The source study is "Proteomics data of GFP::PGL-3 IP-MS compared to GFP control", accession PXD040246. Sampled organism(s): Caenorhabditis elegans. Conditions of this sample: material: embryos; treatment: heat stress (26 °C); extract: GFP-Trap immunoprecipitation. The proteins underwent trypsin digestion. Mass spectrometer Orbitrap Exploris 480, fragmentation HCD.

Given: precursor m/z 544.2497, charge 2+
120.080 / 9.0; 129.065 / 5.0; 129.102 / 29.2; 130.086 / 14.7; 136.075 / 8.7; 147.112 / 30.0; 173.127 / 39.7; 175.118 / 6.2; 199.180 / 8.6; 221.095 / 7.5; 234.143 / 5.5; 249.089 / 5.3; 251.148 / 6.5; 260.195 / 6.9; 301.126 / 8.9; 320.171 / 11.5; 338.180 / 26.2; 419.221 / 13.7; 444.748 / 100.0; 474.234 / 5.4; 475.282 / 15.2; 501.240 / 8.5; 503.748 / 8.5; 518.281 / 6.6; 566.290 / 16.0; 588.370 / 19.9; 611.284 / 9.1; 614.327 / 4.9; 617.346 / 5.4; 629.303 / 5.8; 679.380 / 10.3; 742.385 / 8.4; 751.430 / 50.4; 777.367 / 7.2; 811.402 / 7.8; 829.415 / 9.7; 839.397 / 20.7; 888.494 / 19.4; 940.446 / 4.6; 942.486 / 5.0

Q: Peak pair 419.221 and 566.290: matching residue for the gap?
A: Delta = 147.069; match: phenylalanine (F) (residue mass 147.068).

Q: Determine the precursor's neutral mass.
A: 1086.485 Da = 2 × (m/z − 1.00728).

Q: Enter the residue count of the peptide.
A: 10 amino acid residues.

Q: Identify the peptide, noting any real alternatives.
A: {"M[Oxidation]TC[Carbamidomethyl]LFGGASK": 0.99}

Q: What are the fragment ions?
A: 147.112 -> y1, 129.102 -> y1-H2O, 839.397 -> y8, 566.290 -> y6, 130.086 -> y1-NH3, 419.221 -> y5, 679.380 -> y7, 120.080 -> immonium F, 221.095 -> a2, 234.143 -> y2, 249.089 -> b2, 940.446 -> y9

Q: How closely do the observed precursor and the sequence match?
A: We calculate m/z 544.2492, so the error is +1.0 ppm.

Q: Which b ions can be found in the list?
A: b2.

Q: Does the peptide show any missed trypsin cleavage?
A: None present.

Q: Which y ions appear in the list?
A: y1, y2, y5, y6, y7, y8 and y9.